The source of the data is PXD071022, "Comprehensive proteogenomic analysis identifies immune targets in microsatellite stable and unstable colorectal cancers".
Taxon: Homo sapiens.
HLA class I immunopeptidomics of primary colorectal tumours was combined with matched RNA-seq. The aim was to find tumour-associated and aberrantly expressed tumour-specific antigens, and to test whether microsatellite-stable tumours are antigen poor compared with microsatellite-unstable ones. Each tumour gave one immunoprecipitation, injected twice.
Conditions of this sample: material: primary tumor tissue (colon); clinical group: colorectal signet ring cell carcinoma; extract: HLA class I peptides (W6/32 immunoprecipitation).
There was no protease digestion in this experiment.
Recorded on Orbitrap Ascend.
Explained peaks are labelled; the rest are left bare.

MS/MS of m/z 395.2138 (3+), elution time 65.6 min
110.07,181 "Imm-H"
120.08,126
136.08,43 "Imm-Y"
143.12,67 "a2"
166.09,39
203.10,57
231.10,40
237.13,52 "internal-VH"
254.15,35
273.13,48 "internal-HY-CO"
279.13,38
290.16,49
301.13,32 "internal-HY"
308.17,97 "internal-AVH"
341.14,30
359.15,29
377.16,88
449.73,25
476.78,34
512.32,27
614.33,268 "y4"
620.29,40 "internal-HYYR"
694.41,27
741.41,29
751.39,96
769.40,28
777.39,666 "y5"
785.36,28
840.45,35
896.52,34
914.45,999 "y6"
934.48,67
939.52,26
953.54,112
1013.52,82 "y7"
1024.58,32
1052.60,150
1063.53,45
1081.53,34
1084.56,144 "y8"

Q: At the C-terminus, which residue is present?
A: Tyrosine [Y].

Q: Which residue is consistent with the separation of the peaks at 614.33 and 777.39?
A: Gap 163.06: tyrosine (Y), residue mass 163.06.

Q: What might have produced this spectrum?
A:
* VAVHYYRLY (99%)